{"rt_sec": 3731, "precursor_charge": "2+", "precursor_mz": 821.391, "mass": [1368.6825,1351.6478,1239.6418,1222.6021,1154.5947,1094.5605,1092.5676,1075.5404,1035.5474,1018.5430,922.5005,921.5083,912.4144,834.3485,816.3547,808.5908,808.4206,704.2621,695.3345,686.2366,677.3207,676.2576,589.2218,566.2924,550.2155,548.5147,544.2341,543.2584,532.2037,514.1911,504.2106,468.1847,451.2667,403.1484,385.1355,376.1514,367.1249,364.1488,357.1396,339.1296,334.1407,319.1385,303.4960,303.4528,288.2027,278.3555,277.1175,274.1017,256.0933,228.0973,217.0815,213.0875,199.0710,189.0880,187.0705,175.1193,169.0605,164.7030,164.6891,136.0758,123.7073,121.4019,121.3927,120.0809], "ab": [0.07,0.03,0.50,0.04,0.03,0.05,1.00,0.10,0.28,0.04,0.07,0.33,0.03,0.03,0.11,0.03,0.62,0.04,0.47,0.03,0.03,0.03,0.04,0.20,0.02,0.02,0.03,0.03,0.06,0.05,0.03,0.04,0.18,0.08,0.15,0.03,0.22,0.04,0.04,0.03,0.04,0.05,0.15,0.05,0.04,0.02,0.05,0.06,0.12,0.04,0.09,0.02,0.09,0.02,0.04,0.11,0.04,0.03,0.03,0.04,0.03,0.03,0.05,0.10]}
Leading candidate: EGSEFGNLIEDYIR
Match probability: 0.99
Modified residues: none | Calculated mass: 1640.7682 Da | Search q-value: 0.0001 | Protein match: adenylate kinase (Cmpk, Q8IGD0) | Protein positions: 156-169 | Neutral mass: 1640.767 Da | Order taken from the database: E1-G2
Ions assigned: 120.0809 is Imm-F | 136.0758 is Imm-Y | 169.0605 is b2-H2O | 175.1193 is y1 | 187.0705 is b2 | 189.0880 is int SE-CO | 199.0710 is int SE-H2O | 217.0815 is int SE | 256.0933 is b3-H2O | 274.1017 is b3 | 277.1175 is int EF | 288.2027 is y2 | 319.1385 is int FGN | 334.1407 is int EFG | 364.1488 is int SEF | 385.1355 is b4-H2O | 403.1484 is b4 | 451.2667 is y3 | 532.2037 is b5-H2O | 550.2155 is b5 | 566.2924 is y4 | 589.2218 is b6-H2O | 677.3207 is y5-H2O | 695.3345 is y5 | 704.2621 is b7-NH3 | 808.4206 is y6 | 816.3547 is b8-H2O | 921.5083 is y7 | 1035.5474 is y8 | 1075.5404 is y9-NH3 | 1092.5676 is y9 | 1222.6021 is y10-NH3 | 1239.6418 is y10 | 1351.6478 is y11-NH3 | 1368.6825 is y11

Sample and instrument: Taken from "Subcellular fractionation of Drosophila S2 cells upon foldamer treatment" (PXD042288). In terms of species, the sample is from Drosophila melanogaster. Sample details: material: cultured cells; medium: Schneider's Drosophila medium; time: 48 h. For digestion, trypsin was used. Instrument: Q Exactive HF; fragmentation: HCD.